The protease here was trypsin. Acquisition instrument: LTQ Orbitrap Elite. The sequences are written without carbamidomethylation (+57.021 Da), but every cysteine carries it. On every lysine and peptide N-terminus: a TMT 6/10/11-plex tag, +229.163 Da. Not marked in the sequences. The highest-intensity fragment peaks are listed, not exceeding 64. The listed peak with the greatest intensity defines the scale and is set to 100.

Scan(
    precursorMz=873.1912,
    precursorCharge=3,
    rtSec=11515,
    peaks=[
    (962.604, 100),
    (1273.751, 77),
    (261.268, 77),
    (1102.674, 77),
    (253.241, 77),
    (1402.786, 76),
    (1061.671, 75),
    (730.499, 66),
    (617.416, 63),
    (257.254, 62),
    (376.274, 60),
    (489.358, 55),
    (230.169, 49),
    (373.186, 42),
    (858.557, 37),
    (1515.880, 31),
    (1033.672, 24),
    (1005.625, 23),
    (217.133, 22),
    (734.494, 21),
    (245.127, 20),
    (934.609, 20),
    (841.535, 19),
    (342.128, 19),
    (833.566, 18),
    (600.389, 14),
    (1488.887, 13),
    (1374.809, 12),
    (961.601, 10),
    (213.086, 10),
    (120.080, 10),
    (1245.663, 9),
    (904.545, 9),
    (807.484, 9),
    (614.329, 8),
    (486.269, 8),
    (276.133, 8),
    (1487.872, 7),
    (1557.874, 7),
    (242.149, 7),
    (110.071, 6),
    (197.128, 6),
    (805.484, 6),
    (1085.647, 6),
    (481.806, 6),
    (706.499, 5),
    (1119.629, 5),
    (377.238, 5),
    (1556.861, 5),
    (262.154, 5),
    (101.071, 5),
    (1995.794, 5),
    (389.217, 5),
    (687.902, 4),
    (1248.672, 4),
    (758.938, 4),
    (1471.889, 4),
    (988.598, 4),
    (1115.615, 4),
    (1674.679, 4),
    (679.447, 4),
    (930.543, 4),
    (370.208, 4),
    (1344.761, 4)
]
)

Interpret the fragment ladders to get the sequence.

The 3+ precursor ion, m/z 873.1912, has neutral mass 2616.552 Da.

The y series goes from the C-terminus, and its starting value is water plus a proton (19.018):
y1 376.274: +357.256 = K(+229.16)
y2 489.358: +113.084 = L/I
y3 617.416: +128.058 = Q
y4 730.499: +113.083 = L/I
y5 858.557: +128.058 = Q
y6 1005.625: +147.068 = F
y7 1102.674: +97.049 = P
MH+ - last y ion: 1514.89 = an unresolved gap

b ladder (N-terminus first), start = proton (1.007):
b1 377.238: +376.231 = F with the terminal +229.16
b2 734.494: +357.256 = K(+229.16)
b3 833.566: +99.072 = V
b4 962.604: +129.038 = E
b5 1061.671: +99.067 = V
b7 1273.751: +212.080 = a mass that would fit D + P
b8 1402.786: +129.035 = E
b9 1515.880: +113.094 = L/I

Reading, N- to C-terminus: FKVEV{212.080}ELPFQLQLK (unresolved stretches are given as masses). Read L as L or I.

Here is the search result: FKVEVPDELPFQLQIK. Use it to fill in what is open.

The gap of 212.080 is PD, calculated 212.080.
Total: 2616.550 Da calculated, 2616.552 Da from the precursor.

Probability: 99%
Ion assignments:
m/z 376.274: y(1)
m/z 489.358: y(2)
m/z 617.416: y(3)
m/z 730.499: y(4)
m/z 858.557: y(5)
m/z 1005.625: y(6)
m/z 1102.674: y(7)
m/z 377.238: b(1)
m/z 734.494: b(2)
m/z 833.566: b(3)
m/z 962.604: b(4)
m/z 481.806: b(4)++
m/z 1061.671: b(5)
m/z 1273.751: b(7)
m/z 1402.786: b(8)
m/z 1515.880: b(9)
m/z 600.389: y(3)-NH3
m/z 841.535: y(5)-NH3
m/z 988.598: y(6)-NH3
m/z 1085.647: y(7)-NH3
m/z 706.499: a(2)
m/z 934.609: a(4)
m/z 1033.672: a(5)
m/z 1487.872: a(9)
m/z 197.128: int. VP
m/z 213.086: int. PD
m/z 217.133: int. PF-CO
m/z 242.149: int. QL
m/z 245.127: int. PF
m/z 276.133: int. FQ
m/z 342.128: int. PDE
m/z 370.208: int. QLQ
m/z 373.186: int. PFQ
m/z 389.217: int. FQL
m/z 486.269: int. LPFQ
m/z 614.329: int. PFQLQ
m/z 101.071: Q immonium
m/z 120.080: F immonium
m/z 230.169: cleaved tag
m/z 1488.887: a(9) isotope